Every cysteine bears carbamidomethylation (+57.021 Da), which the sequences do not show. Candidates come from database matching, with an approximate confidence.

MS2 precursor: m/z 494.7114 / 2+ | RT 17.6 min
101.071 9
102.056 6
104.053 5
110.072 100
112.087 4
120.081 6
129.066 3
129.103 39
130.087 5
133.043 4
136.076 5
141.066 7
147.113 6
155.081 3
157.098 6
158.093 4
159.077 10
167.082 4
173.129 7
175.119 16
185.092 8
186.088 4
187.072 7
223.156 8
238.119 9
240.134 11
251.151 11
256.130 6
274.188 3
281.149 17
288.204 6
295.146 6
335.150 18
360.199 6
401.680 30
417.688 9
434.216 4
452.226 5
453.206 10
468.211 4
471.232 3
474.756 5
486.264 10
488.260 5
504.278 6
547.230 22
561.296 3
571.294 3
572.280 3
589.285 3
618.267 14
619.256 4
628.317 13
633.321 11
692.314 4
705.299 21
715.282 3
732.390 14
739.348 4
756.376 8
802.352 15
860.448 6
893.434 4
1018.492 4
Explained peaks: [(175.119, "y1 +R"), (335.150, "y2 +C"), (547.230, "y4 +PD"), (618.267, "y5 +A"), (705.299, "y6 +S"), (802.352, "y7 +P"), (401.680, "y7++"), (187.072, "b2 +GE"), (158.093, "y1-NH3"), (159.077, "a2"), (256.130, "a3"), (468.211, "PSAPD internal"), (102.056, "immonium E"), (112.087, "immonium R-NH3"), (133.043, "immonium C(cam)")]
Call: GEPSAPDCR - confident
PTMs: only the fixed ones
Formula: C38H61N13O16S
Calculated monoisotopic mass: 987.4080 Da
Error: +0.3 ppm
Explained intensity: 29%
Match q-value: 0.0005
From protein: Rho guanine nucleotide exchange factor 1 (Arhgef1, Q61210)
Further peaks fit a co-eluting peptide: HLNSHMNALHQGM[Oxidation]QANR, 4+, precursor 494.48. Ions: b2 251.151, y3 360.199, b4 452.226, y4 488.260, b5 589.285, y6 692.314, b9 1018.492

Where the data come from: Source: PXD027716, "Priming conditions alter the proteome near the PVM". The sample analysed here came from Mus musculus. Sample conditions: strain: T. gondii ME49 expressing GFP and luciferase; material: bone marrow-derived dendritic cells; treatment: Toxoplasma gondii infection; time: 2 h post-infection. Digestion enzyme: trypsin. Spectra were recorded on Q Exactive HF using HCD fragmentation.